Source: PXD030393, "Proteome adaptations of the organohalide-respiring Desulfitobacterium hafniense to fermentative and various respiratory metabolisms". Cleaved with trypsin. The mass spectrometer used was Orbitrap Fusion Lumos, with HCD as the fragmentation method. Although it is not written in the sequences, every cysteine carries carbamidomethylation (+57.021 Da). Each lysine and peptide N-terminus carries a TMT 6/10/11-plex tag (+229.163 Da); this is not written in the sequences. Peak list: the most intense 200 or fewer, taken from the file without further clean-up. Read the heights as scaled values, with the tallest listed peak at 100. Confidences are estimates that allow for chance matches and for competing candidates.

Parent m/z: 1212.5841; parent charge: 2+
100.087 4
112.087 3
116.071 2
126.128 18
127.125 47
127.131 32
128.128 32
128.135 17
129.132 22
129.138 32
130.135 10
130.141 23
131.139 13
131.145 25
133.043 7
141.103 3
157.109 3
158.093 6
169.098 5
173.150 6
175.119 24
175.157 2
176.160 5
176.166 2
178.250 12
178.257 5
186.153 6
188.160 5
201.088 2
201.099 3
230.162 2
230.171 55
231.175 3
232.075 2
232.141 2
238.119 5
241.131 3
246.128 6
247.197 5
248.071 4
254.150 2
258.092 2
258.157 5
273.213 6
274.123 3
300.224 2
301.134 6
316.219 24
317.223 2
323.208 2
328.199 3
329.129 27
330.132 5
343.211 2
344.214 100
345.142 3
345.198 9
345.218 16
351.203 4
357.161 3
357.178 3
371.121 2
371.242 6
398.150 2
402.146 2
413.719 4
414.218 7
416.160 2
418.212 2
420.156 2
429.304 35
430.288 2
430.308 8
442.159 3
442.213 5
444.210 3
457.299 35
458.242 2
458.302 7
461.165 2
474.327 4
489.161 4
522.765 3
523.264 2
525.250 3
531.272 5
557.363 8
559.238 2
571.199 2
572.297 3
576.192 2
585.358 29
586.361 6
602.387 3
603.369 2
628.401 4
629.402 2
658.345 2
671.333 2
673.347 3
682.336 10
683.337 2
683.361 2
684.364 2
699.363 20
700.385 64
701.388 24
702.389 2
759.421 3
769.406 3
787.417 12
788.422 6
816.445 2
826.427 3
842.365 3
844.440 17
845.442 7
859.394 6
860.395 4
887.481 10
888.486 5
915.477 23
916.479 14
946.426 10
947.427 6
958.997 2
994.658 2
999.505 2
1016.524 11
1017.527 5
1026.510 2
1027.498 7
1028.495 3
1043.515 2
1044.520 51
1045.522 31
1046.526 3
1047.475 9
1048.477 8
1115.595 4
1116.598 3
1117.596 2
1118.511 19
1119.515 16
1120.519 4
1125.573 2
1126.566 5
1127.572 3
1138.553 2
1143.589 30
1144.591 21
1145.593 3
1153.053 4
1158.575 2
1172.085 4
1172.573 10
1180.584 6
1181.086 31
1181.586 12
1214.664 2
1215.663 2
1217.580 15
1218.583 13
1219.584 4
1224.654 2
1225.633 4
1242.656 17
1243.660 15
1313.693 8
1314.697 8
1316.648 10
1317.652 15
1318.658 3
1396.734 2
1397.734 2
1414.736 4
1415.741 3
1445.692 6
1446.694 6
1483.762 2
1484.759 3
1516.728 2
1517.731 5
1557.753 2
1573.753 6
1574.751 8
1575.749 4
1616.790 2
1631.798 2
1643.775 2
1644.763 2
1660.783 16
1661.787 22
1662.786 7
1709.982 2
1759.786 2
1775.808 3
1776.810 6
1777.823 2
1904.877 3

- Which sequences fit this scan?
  {"NIQDSGAEVVATSCPACIM[Oxidation]R": 0.99}

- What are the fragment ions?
  - 175.119: y1
- 344.214: b1
- 457.299: b2
- 585.358: b3
- 700.385: b4
- 787.417: b5
- 844.440: b6
- 915.477: b7
- 1044.520: b8
- 1143.589: b9
- 1242.656: b10
- 1313.693: b11
- 1414.736: b12
- 157.109: y1-H2O
- 158.093: y1-NH3
- 258.157: y2-CH4SO
- 371.242: y3-CH4SO
- 418.212: y3-NH3
- 531.272: y4-CH4SO
- 699.363: y6-CH4SO
- 859.394: y7-CH4SO
- 946.426: y8-CH4SO
- 1047.475: y9-CH4SO
- 1118.511: y10-CH4SO
- 1217.580: y11-CH4SO
- 1316.648: y12-CH4SO
- 1445.692: y13-CH4SO
- 1516.728: y14-CH4SO
- 1573.753: y15-CH4SO
- 1660.783: y16-CH4SO
- 1775.808: y17-CH4SO
- 683.361: b4-NH3
- 769.406: b5-H2O
- 826.427: b6-H2O
- 1026.510: b8-H2O
- 1027.498: b8-NH3
- 1125.573: b9-H2O
- 1126.566: b9-NH3
- 1224.654: b10-H2O
- 1225.633: b10-NH3
- 1396.734: b12-H2O
- 1483.762: b13-H2O
- 1484.759: b13-NH3
- 316.219: a1
- 429.304: a2
- 557.363: a3
- 759.421: a5
- 816.445: a6
- 887.481: a7
- 1016.524: a8
- 1115.595: a9
- 1214.664: a10
- 1180.584: precursor-CH4SO++
- 141.103: int(PA-CO)
- 169.098: int(PA)
- 201.088: int(AE)
- 232.075: int(AC)
- 246.128: int(CI-CO)
- 248.071: int(SC)
- 258.092: int(CP)
- 274.123: int(CI)
- 329.129: int(CPA)
- 345.142: int(SGAE)
- 357.178: int(IQD)
- 416.160: int(SCPA)
- 420.156: int(ATSC)
- 442.213: int(PACI)
- 444.210: int(IQDS)
- 489.161: int(CPAC)
- 112.087: R-NH3 immonium
- 133.043: C(cam) immonium
- 230.171: whole tag
- 126.128: reporter
- 127.125: reporter
- 127.131: reporter
- 128.128: reporter
- 128.135: reporter
- 129.132: reporter
- 129.138: reporter
- 130.135: reporter
- 130.141: reporter
- 131.139: reporter
- 131.145: reporter
- 231.175: whole tag isotope
- 317.223: a1 isotope
- 330.132: int(CPA) isotope
- 345.218: b1 isotope
- 430.308: a2 isotope
- 458.302: b2 isotope
- 586.361: b3 isotope
- 701.388: b4 isotope
- 702.389: b4 2nd isotope
- 788.422: b5 isotope
- 845.442: b6 isotope
- 860.395: y7-CH4SO isotope
- 888.486: a7 isotope
- 916.479: b7 isotope
- 947.427: y8-CH4SO isotope
- 1017.527: a8 isotope
- 1028.495: b8-NH3 isotope
- 1045.522: b8 isotope
- 1046.526: b8 2nd isotope
- 1048.477: y9-CH4SO isotope
- 1116.598: a9 isotope
- 1117.596: a9 2nd isotope
- 1119.515: y10-CH4SO isotope
- 1120.519: y10-CH4SO 2nd isotope
- 1127.572: b9-NH3 isotope
- 1144.591: b9 isotope
- 1145.593: b9 2nd isotope
- 1215.663: a10 isotope
- 1218.583: y11-CH4SO isotope
- 1219.584: y11-CH4SO 2nd isotope
- 1243.660: b10 isotope
- 1314.697: b11 isotope
- 1317.652: y12-CH4SO isotope
- 1318.658: y12-CH4SO 2nd isotope
- 1397.734: b12-H2O isotope
- 1415.741: b12 isotope
- 1446.694: y13-CH4SO isotope
- 1574.751: y15-CH4SO isotope
- 1575.749: y15-CH4SO 2nd isotope
- 1661.787: y16-CH4SO isotope
- 1662.786: y16-CH4SO 2nd isotope
- 1776.810: y17-CH4SO isotope
- 1777.823: y17-CH4SO 2nd isotope

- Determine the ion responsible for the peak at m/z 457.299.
  m/z 457.299 is b2: the first 2 residues (NI), charge 1+.

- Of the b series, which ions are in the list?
  b1, b2, b3, b4, b5, b6, b7, b8, b9, b10, b11 and b12.

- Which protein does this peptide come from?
  Glycolate oxidase iron-sulfur subunit (Dhaf_4384, B8FVI7), residues 368 to 387.